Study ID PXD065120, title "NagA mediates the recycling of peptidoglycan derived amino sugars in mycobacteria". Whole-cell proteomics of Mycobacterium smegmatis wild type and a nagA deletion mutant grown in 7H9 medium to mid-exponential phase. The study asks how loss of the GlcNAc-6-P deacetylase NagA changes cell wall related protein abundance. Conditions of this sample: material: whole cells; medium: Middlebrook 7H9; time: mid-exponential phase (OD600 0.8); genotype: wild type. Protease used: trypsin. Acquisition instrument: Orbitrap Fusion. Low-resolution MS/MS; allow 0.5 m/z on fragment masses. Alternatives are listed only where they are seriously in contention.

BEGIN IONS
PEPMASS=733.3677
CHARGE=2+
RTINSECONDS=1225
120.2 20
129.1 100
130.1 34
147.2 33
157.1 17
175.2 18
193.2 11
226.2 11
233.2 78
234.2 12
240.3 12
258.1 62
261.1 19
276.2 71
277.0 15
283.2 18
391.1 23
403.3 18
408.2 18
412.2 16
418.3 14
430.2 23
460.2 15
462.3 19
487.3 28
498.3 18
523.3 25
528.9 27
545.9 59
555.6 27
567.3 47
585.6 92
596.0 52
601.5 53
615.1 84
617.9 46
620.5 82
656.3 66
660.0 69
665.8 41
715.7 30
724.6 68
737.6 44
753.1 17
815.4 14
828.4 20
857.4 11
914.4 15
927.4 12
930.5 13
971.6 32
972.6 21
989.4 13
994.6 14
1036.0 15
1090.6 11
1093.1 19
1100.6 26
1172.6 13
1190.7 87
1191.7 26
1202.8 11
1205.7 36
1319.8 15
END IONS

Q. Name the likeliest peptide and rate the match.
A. {"FLDTKRENADEK": 0.99}

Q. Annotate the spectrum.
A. 129.1 y1-H2O | 147.2 y1 | 233.2 a2 | 261.1 b2 | 276.2 y2 | 391.1 y3 | 462.3 y4 | 545.9 y9^2 | 596.0 b10^2 | 660.0 y11^2 | 724.6 parent-H2O^2 | 989.4 y8 | 1090.6 y9 | 1172.6 b10-H2O | 1190.7 b10 | 1191.7 b10+i | 1205.7 y10 | 1319.8 b11